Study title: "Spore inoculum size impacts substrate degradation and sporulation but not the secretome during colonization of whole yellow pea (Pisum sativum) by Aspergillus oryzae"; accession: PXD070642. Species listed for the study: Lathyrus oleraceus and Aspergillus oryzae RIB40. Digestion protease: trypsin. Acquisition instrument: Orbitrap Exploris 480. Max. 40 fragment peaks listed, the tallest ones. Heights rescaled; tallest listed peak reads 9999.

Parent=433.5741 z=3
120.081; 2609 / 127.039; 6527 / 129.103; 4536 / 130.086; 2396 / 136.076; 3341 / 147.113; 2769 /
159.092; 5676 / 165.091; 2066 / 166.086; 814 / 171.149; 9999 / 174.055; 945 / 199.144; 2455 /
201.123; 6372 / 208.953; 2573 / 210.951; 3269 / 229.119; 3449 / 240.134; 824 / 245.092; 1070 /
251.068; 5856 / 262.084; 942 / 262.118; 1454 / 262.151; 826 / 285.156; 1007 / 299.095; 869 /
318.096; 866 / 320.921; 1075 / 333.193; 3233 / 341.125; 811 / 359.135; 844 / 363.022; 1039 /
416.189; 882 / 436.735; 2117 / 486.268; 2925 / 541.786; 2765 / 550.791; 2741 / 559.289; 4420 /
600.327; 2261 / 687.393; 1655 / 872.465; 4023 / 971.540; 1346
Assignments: y1-H2O at 129.103 | y1-NH3 at 130.086 | y1 at 147.113 | immonium W at 159.092 | a2 at 171.149 | b2 at 199.144 | int(VE-CO) at 201.123 | int(VE) at 229.119 | int(VGQ) at 285.156 | y2 at 333.193 | y7++ at 436.735 | y8++ at 486.268 | y9-H2O++ at 541.786 | y9++ at 550.791 | y4 at 559.289 | y10++ at 600.327 | y7 at 872.465 | y8 at 971.540
Best hit: VVEVGQKPEWK
Certainty: 0.99
Competing matches: none found
PTMs: none; Elemental formula: C60H95N15O17; Error: -2.0 ppm; Explained intensity: 61%; Protein match: DNA, SC103 (AO090103000283, Q2TYE3); Observed mass: 1297.700 Da; Order not fixed by the main ion series: G5-K7, P8-E9